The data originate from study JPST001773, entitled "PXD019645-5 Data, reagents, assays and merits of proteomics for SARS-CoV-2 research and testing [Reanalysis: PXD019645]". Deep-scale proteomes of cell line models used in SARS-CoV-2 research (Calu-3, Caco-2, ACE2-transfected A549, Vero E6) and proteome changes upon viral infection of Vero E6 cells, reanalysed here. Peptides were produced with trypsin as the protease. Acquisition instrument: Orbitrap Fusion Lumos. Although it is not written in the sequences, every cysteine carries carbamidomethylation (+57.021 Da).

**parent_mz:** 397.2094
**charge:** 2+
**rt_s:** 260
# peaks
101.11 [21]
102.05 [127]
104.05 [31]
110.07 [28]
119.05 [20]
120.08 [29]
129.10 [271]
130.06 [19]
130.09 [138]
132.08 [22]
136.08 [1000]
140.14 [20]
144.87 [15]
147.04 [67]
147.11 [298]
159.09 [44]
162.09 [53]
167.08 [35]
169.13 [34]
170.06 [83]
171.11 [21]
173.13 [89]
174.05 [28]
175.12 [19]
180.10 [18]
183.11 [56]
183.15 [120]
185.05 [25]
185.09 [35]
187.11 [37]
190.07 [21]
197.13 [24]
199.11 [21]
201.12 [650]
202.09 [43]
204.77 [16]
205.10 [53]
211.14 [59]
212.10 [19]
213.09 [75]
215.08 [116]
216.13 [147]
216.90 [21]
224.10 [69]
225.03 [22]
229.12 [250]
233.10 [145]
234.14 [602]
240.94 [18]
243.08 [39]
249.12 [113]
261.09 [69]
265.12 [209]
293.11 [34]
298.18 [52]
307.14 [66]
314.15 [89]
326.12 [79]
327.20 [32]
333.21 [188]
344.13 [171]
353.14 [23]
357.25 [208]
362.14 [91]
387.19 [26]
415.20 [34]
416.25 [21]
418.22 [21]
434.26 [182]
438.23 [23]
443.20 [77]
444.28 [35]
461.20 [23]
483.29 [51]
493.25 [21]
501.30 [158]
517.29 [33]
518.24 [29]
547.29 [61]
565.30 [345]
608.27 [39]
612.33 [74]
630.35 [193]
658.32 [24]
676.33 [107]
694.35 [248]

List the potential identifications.
1) VEMTVSK (99%)

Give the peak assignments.
147.11 y1 | 234.14 y2 | 333.21 y3 | 434.26 y4 | 565.30 y5 | 694.35 y6 | 229.12 b2 | 461.20 b4 | 129.10 y1-H2O | 130.09 y1-NH3 | 216.13 y2-H2O | 416.25 y4-H2O | 547.29 y5-H2O | 676.33 y6-H2O | 443.20 b4-H2O | 201.12 a2 | 344.13 int(EMT-H2O) | 362.14 int(EMT) | 101.11 K immonium | 102.05 E immonium | 104.05 M immonium

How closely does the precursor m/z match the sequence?
The calculated value is m/z 397.2098, and the resulting error is -1.1 ppm.